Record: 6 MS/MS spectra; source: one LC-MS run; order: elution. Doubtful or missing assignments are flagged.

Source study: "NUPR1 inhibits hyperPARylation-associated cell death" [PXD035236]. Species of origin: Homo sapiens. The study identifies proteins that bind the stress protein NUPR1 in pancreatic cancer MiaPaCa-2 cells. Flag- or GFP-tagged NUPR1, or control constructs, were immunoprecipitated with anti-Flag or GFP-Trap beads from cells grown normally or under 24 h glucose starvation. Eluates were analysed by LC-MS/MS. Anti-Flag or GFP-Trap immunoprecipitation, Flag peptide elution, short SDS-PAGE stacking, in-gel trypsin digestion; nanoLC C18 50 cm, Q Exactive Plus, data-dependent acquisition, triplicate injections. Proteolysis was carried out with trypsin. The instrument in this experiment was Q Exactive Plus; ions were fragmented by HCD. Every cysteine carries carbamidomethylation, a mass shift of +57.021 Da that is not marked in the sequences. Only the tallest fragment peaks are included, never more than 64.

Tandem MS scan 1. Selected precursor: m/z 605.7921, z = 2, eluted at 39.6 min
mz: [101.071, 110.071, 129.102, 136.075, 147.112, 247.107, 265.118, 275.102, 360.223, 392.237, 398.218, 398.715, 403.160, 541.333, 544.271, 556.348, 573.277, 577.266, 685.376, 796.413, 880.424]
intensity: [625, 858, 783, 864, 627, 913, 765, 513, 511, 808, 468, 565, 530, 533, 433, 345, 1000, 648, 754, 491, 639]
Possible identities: not identified

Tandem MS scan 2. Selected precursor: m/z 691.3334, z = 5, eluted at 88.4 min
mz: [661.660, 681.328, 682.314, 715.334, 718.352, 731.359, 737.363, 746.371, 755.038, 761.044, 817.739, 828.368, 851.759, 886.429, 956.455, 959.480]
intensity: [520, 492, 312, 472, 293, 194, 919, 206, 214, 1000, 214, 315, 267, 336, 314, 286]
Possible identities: no peptide assigned

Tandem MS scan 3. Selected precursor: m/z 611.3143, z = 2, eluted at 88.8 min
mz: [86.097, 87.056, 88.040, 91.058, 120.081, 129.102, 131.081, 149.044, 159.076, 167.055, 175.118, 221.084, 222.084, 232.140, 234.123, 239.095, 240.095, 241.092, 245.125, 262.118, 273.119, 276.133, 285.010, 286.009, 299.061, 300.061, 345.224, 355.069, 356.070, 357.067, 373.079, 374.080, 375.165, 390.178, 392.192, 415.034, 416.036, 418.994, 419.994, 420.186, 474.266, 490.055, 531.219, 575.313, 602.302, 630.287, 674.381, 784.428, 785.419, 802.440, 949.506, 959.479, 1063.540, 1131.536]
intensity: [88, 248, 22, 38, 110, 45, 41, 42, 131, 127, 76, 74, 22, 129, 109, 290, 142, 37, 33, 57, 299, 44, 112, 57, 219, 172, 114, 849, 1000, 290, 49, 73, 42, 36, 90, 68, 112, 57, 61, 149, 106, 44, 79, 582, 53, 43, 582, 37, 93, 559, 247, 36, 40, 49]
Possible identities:
* TGNFQVTELGR (prob. 0.99)
Ions assigned:
mz,ion
175.118,y1 +R
232.140,y2 +G
345.224,y3 +L
474.266,y4 +E
575.313,y5 +T
674.381,y6 +V
802.440,y7 +Q
949.506,y8 +F
159.076,b2 +TG
273.119,b3 +N
420.186,b4 +F
784.428,y7-H2O
785.419,y7-NH3
531.219,b5-NH3
630.287,b6-NH3
131.081,a2
245.125,a3
392.192,a4
602.302,prec-H2O²⁺
234.123,int(NF-CO)
262.118,int(NF)
276.133,int(FQ)
390.178,int(NFQ)
86.097,imm. L/I
87.056,imm. N
120.081,imm. F

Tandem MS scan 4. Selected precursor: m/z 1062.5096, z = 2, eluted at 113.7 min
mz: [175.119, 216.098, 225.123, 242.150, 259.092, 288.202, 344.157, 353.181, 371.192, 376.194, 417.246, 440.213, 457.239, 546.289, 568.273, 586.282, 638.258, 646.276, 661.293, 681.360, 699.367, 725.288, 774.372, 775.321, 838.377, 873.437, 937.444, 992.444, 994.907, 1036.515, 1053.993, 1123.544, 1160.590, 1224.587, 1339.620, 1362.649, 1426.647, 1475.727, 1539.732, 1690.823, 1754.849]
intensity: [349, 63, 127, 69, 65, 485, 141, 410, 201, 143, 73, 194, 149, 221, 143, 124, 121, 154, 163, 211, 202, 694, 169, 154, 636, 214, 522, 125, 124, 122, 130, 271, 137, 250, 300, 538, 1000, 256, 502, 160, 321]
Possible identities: unidentified
Part of the spectrum fits: ELQSQISDTSVVLSM[Oxidation]DNSR (2+, m/z 1063.01): y1 175.119, b3 371.192, y3 376.194, b5 586.282, y5 638.258, b6 699.367, y6 725.288, y7 838.377, y8 937.444, y9 1036.515, y10 1123.544, y11 1224.587, y12 1339.620, y13 1426.647, y14 1539.732

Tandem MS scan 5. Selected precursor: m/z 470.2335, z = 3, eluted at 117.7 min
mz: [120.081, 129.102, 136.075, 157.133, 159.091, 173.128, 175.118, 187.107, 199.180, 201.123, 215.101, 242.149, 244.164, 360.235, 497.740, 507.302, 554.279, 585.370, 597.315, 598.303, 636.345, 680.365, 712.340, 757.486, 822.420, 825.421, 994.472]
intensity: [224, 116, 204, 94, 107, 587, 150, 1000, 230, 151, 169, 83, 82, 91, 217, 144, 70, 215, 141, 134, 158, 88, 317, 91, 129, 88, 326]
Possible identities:
* DVSLGDWEFGKR (prob. 0.99)
Ions assigned:
mz,ion
175.118,y1 +R
360.235,y3 +GK
507.302,y4 +F
636.345,y5 +E
822.420,y6 +W
994.472,y8 +GD
497.740,y8²⁺
554.279,y9²⁺ +L
215.101,b2 +DV
187.107,a2
173.128,int(SL-CO)
201.123,int(SL)
120.081,imm. F
159.091,imm. W

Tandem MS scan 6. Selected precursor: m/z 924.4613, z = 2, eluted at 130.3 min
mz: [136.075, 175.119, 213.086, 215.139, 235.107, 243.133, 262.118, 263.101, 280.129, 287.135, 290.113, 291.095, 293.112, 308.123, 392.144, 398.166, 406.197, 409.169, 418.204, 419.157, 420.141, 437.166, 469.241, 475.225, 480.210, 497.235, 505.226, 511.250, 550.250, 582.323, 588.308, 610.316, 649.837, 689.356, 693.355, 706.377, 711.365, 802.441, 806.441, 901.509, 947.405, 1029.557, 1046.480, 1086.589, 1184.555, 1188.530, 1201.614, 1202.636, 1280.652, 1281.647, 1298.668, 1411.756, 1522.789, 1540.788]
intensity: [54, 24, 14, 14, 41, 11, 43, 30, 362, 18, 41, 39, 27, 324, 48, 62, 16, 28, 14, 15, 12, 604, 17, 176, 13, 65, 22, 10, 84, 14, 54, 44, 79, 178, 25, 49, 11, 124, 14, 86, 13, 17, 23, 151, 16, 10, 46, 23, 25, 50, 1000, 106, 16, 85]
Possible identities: unassigned